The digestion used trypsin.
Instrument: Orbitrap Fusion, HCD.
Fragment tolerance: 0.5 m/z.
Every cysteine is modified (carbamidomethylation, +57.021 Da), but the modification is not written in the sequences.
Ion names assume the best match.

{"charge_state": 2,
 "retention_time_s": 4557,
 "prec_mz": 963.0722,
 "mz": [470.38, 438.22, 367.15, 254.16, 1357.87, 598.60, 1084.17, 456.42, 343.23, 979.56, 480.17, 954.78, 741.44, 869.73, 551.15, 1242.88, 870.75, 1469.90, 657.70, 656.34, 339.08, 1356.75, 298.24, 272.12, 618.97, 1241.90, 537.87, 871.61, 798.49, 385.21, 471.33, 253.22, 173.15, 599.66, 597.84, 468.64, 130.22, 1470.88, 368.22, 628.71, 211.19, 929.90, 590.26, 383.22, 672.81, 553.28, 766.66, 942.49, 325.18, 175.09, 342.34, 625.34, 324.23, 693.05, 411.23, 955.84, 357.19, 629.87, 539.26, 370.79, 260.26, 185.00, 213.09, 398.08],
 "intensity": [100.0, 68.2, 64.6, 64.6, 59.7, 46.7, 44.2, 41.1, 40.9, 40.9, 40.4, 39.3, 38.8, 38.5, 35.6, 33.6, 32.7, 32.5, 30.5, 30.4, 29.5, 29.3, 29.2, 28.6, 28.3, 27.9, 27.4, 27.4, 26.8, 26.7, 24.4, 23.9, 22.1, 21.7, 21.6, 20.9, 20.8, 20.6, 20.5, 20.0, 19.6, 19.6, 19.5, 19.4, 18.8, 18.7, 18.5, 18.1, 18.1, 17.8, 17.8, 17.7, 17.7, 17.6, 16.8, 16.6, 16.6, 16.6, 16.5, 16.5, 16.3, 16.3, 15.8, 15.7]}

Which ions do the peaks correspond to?
y2 +LK at 260.26, y4 +PL at 470.38, y5 +K at 598.60, y7 +SI at 798.49, y8 +A at 869.73, y12 at 1241.90, y13 +D at 1356.75, y14 +L at 1469.90, b2 +LA at 185.00, b3 +S at 272.12, b4 +I at 385.21, b5 +A at 456.42, b8 +LDG at 741.44, y1-NH3 at 130.22, b3-H2O at 254.16, b4-H2O at 367.15, b5-H2O at 438.22, a4 at 357.19, a7 at 656.34, b4-H2O 13C at 368.22, y4 13C at 471.33, y5 13C at 599.66, y14 13C at 1470.88

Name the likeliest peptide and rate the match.
LASIALDGTDVASIKPLLK 99%

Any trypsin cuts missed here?
Missed sites: 0.

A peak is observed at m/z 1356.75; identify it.
The signal at m/z 1356.75 corresponds to y13, namely the last 13 residues (DGTDVASIKPLLK), charge 1+.

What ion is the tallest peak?
m/z 470.38: y4, the last 4 residues (PLLK), charge 1+.